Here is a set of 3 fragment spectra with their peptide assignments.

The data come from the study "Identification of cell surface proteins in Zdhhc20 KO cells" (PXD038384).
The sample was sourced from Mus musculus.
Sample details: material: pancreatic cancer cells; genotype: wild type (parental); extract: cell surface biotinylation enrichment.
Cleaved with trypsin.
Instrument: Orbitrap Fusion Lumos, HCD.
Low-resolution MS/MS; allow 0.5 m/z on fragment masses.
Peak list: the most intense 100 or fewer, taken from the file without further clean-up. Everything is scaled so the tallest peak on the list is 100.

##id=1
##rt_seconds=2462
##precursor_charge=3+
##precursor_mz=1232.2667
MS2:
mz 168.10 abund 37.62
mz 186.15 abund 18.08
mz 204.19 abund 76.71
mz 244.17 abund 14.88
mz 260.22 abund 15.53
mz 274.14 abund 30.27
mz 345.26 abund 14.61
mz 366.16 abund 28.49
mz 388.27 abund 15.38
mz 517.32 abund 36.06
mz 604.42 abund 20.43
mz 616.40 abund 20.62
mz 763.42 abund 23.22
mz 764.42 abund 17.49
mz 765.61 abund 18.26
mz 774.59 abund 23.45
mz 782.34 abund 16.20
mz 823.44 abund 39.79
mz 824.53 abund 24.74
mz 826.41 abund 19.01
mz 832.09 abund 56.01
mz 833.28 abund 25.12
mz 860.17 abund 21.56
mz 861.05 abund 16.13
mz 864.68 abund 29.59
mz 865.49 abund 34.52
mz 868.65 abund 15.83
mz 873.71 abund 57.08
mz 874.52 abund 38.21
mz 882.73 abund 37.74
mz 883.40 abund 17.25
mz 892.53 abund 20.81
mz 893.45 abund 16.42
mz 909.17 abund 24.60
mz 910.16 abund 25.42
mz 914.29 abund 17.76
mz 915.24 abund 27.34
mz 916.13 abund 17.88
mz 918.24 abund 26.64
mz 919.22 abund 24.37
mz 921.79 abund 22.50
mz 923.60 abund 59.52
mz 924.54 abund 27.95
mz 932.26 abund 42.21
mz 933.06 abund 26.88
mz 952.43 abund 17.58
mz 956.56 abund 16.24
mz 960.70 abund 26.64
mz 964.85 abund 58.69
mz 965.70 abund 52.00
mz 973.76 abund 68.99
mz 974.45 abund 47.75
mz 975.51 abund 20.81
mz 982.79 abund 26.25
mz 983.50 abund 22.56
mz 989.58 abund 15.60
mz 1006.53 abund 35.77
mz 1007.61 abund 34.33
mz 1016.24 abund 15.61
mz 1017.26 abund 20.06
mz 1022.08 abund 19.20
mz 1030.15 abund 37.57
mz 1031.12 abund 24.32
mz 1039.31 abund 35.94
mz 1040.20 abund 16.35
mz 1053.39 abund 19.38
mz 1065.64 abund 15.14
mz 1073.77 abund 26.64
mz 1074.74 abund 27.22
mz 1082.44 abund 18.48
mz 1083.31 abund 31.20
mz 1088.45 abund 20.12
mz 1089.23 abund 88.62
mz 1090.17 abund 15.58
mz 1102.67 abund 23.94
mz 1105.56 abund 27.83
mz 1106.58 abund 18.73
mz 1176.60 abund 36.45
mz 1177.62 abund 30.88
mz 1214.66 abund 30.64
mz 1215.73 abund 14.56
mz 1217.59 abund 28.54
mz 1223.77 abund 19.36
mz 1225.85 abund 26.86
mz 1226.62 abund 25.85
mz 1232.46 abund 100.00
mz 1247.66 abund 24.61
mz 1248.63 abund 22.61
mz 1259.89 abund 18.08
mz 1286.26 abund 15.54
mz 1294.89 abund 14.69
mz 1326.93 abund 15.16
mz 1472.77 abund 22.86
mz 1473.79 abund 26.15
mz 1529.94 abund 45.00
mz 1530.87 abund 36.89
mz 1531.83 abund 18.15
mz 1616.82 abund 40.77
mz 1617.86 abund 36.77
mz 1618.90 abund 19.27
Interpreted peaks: y2 +LK at 260.22, y3 +Q at 388.27, y4 +E at 517.32, y5 +V at 616.40, y6 +F at 763.42, y7 +E at 892.53, y8 +N at 1006.53, y9 +V at 1105.56, y10 +A at 1176.60, y11 +A at 1247.66, y13 +PQ at 1472.77, y14 +G at 1529.94, y14^2 at 765.61, y15 +S at 1616.82, y16^2 +I at 865.49, y19^2 +TVT at 1016.24, y20^2 +D at 1073.77, b11 at 1082.44, b17^2 at 883.40, b19^2 +VT at 983.50, y9 M+1 at 1106.58, y10 M+1 at 1177.62, y11 M+1 at 1248.63, y13 M+1 at 1473.79, y14 M+1 at 1530.87, y15 M+1 at 1617.86
Proposed peptides:
1) QRCPAGVVPACHNSEDTVTISGPQAAVNEFVEQLK (0.99)

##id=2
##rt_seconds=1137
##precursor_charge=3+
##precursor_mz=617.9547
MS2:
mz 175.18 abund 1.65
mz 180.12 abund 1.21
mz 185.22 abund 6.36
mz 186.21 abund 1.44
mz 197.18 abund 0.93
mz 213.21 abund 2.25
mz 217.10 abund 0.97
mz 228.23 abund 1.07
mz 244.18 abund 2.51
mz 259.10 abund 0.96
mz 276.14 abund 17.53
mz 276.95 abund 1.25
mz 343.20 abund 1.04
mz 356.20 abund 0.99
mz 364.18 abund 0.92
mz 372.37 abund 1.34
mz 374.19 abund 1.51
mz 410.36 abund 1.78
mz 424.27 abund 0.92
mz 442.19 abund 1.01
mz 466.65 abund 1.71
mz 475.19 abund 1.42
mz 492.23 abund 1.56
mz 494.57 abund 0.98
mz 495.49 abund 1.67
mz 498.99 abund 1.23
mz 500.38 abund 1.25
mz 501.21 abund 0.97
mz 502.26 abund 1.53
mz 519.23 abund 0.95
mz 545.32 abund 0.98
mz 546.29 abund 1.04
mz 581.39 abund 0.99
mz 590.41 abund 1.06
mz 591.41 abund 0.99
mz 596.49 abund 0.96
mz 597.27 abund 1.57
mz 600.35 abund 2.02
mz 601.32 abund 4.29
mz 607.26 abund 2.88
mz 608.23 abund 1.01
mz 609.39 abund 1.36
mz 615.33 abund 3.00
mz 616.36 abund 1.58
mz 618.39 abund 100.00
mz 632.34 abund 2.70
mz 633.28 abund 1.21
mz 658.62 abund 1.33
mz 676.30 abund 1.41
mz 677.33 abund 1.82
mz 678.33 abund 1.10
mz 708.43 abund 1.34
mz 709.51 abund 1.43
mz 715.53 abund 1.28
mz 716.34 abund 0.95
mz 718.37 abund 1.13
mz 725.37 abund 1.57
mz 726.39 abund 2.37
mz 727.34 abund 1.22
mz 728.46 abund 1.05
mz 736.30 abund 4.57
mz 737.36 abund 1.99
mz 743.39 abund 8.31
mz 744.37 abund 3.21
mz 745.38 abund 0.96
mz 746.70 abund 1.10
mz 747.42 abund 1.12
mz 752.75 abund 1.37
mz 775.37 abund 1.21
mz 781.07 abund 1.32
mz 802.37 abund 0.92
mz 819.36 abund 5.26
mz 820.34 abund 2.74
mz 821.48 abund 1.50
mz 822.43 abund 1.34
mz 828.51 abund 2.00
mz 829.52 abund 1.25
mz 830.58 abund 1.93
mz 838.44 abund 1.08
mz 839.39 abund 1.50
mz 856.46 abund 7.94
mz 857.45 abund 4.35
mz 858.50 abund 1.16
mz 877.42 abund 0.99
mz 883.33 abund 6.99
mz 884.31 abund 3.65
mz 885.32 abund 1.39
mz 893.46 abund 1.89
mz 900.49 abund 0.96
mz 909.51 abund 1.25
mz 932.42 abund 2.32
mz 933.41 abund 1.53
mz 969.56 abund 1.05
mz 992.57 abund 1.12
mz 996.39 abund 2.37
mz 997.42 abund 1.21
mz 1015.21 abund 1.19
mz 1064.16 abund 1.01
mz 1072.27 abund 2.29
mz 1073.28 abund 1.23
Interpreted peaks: y3 +NCK at 364.18, y4 +Q at 492.23, y5 +D at 607.26, y6 +E at 736.30, y7 +M(+15.99) at 883.33, y7^2 at 442.19, y8 +I at 996.39, b4 at 500.38, b5 +D at 615.33, b6 +Q at 743.39, b7 +I at 856.46, b8 +I at 969.56, y4-NH3 at 475.19, b5-H2O at 597.27, b6-H2O at 725.37, b6-NH3 at 726.39, b7-H2O at 838.44, a3 at 343.20, y5 M+1 at 608.23, b5 M+1 at 616.36, b6-NH3 M+1 at 727.34, y6 M+1 at 737.36, b6 M+1 at 744.37, b7 M+1 at 857.45, y7 M+1 at 884.31, y8 M+1 at 997.42
Proposed peptides:
1) KLEEDQIIM(+15.99)EDQNCK (0.99)

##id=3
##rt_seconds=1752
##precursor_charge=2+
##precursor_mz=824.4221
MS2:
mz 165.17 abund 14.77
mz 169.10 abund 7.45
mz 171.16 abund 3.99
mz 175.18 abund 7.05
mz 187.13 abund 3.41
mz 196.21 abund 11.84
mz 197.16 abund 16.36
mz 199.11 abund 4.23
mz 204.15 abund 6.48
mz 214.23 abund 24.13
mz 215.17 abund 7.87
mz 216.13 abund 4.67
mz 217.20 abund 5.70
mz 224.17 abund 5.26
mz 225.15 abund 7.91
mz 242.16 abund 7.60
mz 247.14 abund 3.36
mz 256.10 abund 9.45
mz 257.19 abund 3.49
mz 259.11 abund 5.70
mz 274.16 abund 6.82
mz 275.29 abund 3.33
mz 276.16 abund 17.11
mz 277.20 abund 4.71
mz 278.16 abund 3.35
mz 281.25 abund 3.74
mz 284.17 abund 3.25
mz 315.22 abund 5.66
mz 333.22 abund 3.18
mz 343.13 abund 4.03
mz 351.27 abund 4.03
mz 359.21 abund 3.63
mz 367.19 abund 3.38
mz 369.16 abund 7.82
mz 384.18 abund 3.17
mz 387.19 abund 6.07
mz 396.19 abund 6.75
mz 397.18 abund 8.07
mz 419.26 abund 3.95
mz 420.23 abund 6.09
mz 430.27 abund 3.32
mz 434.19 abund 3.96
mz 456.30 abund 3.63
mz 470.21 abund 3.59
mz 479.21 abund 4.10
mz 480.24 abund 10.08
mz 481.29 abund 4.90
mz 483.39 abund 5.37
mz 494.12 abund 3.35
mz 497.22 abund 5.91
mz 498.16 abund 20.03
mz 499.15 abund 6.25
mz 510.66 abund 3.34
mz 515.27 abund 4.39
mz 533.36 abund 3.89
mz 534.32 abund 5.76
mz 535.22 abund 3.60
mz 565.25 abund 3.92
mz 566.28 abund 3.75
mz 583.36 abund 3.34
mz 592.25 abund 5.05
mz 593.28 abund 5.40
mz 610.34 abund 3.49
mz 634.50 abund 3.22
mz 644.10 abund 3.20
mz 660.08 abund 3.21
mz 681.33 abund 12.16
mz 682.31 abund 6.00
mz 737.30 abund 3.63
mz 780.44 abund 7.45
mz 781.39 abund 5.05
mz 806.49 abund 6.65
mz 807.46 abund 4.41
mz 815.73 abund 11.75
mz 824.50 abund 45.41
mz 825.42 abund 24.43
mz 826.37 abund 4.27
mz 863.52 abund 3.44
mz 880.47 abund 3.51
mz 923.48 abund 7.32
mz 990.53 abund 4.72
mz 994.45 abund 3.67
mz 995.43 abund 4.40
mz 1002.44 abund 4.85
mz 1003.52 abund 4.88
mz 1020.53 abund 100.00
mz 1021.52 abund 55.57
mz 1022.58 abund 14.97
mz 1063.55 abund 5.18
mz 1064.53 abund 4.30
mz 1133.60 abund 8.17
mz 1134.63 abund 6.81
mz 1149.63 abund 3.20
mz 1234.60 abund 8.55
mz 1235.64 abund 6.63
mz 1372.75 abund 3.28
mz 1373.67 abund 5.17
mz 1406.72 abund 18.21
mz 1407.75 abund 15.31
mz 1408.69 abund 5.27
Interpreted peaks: y1 +R at 175.18, y3 +AS at 333.22, y4 +S at 420.23, y5 +I at 533.36, y6 +T at 634.50, y7 +C at 737.30, y9 +VS at 923.48, y10 +P at 1020.53, y11 +L at 1133.60, y12 +T at 1234.60, y14 +GD at 1406.72, b2 +QI at 242.16, y3-H2O at 315.22, y10-H2O at 1002.44, y10-NH3 at 1003.52, b2-H2O at 224.17, b2-NH3 at 225.15, b3-H2O at 281.25, b4-H2O at 396.19, b4-NH3 at 397.18, b5-H2O at 497.22, b5-NH3 at 498.16, b6-H2O at 610.34, a2 at 214.23, precursor-H2O^2 at 815.73, b5-NH3 M+1 at 499.15, y10 M+1 at 1021.52, y11 M+1 at 1134.63, y12 M+1 at 1235.64, y14 M+1 at 1407.75
Proposed peptides:
1) QIGDTLPVSCTISASR (0.99)